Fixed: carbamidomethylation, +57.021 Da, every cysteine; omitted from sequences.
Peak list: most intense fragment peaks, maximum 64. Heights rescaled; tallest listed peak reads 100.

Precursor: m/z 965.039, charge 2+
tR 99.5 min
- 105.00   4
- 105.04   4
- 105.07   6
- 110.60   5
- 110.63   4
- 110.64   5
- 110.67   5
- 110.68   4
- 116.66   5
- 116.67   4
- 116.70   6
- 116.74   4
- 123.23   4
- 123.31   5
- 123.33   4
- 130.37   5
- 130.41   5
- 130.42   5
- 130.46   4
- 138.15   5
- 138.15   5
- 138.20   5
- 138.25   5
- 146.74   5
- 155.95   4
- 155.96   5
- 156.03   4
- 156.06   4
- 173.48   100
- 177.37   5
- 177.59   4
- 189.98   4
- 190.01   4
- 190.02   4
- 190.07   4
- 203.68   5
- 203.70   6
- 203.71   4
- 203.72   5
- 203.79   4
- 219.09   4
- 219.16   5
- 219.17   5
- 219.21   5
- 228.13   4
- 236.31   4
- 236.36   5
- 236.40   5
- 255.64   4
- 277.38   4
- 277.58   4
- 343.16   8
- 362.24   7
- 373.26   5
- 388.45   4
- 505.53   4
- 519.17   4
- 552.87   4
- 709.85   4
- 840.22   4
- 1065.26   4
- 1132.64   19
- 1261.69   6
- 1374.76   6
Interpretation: VQDVLIEPTAIYVDVVR (0.90)
PTMs: none
Theoretical neutral mass: 1928.0619 Da
Share of listed intensity explained: 12%
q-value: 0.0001
Protein: Phosphoribosylformylglycinamidine cyclo-ligase (purM, Q72C78)
Precursor neutral mass: 1928.063 Da
Order taken from the database: V1-Q2, V4-L5, P8-D14, V15-R17
Fragment ions:
b(2) 228.13
b(3) 343.16
y(3) 373.26
y(10) 1132.64
y(11) 1261.69
y(12) 1374.76

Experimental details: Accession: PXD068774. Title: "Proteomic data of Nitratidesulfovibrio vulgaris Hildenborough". The sample was obtained from Nitratidesulfovibrio vulgaris str. Hildenborough. Sample conditions: strain: Hildenborough DSM 644; material: whole cell pellet; treatment: no sulfamethoxazole; dose: 0 µM; medium: hydrogen, acetate, sulfate; time: day 31, late stationary phase; extract: tryptic digest of crude extract. Cleaved with trypsin. Instrument: Orbitrap Fusion, HCD.